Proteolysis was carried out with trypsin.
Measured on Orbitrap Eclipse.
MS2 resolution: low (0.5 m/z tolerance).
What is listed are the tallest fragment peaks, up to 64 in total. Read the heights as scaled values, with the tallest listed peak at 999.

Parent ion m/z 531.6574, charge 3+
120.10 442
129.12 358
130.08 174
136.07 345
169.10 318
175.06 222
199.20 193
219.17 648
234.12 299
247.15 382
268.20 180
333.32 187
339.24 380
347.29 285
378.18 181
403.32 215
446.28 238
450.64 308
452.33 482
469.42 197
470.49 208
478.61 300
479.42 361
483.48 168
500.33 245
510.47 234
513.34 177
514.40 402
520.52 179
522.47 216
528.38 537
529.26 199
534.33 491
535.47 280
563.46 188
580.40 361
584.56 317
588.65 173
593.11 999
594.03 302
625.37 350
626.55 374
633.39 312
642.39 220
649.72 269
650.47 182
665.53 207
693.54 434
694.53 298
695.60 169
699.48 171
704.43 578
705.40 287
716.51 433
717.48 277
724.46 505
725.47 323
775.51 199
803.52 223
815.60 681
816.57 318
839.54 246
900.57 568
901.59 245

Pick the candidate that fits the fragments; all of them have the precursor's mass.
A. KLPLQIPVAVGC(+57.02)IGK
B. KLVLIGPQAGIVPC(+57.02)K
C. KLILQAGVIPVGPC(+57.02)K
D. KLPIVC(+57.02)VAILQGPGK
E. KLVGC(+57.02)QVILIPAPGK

Candidate A: KLPLQIPVAVGC(+57.02)IGK.

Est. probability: 99%
Peaks accounted for: 534.33 y(5)+, 633.39 y(6)+, 704.43 y(7)+, 803.52 y(8)+, 900.57 y(9)+, 450.64 y(9)++, 339.24 b(3)+, 452.33 b(4)+, 580.40 b(5)+, 693.54 b(6)+, 347.29 b(6)++, 129.12 y(1)-H2O+, 665.53 a(6)+, 705.40 y(7)+ 13C, 901.59 y(9)+ 13C